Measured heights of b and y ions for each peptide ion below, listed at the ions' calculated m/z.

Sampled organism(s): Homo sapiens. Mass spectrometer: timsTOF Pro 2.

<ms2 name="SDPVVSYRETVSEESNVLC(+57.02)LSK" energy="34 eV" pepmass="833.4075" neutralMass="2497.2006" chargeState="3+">
<mz>300.119 347.229 399.187 452.730 460.747 498.256 507.260 525.268 567.775 585.288 617.309 620.344 633.306 719.412 733.364 789.868 833.455 890.405 920.487 939.939 957.467 1000.983 1033.495 1049.530 1050.518 1076.497 1100.052 1134.543 1148.578 1176.555 1178.572 1233.611 1265.604 1320.643 1364.673 1449.686 1594.763</mz>
<height>28 52 49 7 13 31 100 49 40 32 63 42 15 16 25 21 14 27 6 38 6 31 38 14 45 16 41 23 16 13 41 23 17 6 13 8 20</height>
<label>"b3" "y3" "b4" "b8++" "y8++" "b5" "y4" "y9++" "b10++" "b6" "b11++" "y5" "y11++" "y6" "y13++" "b14++" "y7" "b16++" "y8" "b17++" "y16++" "y17++" "b9" "y9" "y18++" "b19++" "y19++" "b10" "y20++" "b21++" "y10" "b11" "y11" "b12" "y12" "b13" "y14"</label>
</ms2>

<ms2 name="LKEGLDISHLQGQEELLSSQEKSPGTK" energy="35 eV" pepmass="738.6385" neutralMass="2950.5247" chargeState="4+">
<mz>242.186 371.229 402.235 481.251 489.267 497.272 524.767 541.334 553.814 581.309 617.362 637.851 646.354 656.361 710.383 746.404 766.894 769.445 774.904 830.923 839.426 859.434 895.968 923.463 961.495 980.005 993.536 996.026 1048.527 1048.535 1103.571 1106.620 1161.611 1168.092</mz>
<height>89 100 31 29 39 57 37 58 57 61 35 61 51 9 58 39 54 9 44 44 48 42 9 37 21 90 43 10 57 39 21 10 10 25</height>
<label>"b2" "b3" "y4" "y9++" "y5" "b9++" "y10++" "b5" "b10++" "y11++" "y6" "y12++" "b12++" "b6" "b13++" "y7" "y14++" "b7" "b14++" "y15++" "b15++" "y16++" "b16++" "y17++" "y9" "y18++" "b9" "b18++" "y10" "y19++" "b20++" "b10" "y11" "b21++"</label>
</ms2>

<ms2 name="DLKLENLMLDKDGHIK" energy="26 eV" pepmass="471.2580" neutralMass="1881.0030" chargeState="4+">
<mz>454.277 463.259 528.779 599.340 697.399 713.383 812.426 826.467</mz>
<height>83 15 100 15 37 15 69 31</height>
<label>"y4" "y8++" "y9++" "b5" "y6" "b6" "y7" "b7"</label>
</ms2>

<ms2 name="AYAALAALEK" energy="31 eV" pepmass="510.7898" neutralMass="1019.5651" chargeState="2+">
<mz>235.108 276.155 306.145 389.239 460.277 490.266 531.314 561.303 644.398 715.435 786.472</mz>
<height>21 28 20 22 23 19 100 6 5 33 37</height>
<label>"b2" "y2" "b3" "y3" "y4" "b5" "y5" "b6" "y6" "y7" "y8"</label>
</ms2>

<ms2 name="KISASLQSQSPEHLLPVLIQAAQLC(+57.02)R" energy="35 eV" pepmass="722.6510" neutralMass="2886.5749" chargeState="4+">
<mz>288.650 335.150 448.234 480.258 487.287 576.292 647.329 697.357 718.366 753.899 810.441 846.425 908.502 943.521 965.044 1021.586 1072.593 1085.615 1127.605 1156.652</mz>
<height>65 27 61 73 48 75 100 36 12 30 51 12 31 34 48 32 39 36 14 31</height>
<label>"y4++" "y2" "y3" "y8++" "b5" "y4" "y5" "b13++" "y6" "b14++" "b15++" "y7" "b17++" "b9" "b18++" "b19++" "y9" "b20++" "b11" "b22++"</label>
</ms2>